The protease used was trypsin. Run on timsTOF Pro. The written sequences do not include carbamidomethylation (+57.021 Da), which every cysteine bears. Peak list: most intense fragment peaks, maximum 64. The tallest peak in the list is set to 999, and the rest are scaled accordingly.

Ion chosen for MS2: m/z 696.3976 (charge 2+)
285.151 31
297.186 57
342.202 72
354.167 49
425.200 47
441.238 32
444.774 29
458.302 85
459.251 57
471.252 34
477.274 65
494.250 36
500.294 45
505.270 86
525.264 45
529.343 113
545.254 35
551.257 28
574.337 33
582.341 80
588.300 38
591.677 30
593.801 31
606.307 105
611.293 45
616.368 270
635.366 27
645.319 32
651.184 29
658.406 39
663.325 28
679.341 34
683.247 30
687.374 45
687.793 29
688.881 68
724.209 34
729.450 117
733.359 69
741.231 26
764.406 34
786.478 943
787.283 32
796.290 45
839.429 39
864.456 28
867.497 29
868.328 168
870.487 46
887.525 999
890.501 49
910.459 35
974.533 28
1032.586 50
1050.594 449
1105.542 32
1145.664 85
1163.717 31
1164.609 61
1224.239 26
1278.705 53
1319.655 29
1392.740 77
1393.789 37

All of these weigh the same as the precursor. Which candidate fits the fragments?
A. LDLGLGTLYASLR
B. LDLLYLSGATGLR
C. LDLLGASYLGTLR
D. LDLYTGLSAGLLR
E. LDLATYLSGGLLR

Candidate D. Tally of matched b and y ions: 4 for A, 5 for B, 4 for C, 13 for D and 5 for E.

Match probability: 0.99
Assigned peaks:
- 342.202: b3
- 458.302: y4
- 505.270: b4
- 529.343: y5
- 582.341: y11(2+)
- 588.300: b5-H2O
- 606.307: b5
- 616.368: y6
- 645.319: b6-H2O
- 663.325: b6
- 729.450: y7
- 786.478: y8
- 870.487: y9-NH3
- 887.525: y9
- 1032.586: y10-H2O
- 1050.594: y10
- 1145.664: y11-H2O
- 1278.705: y12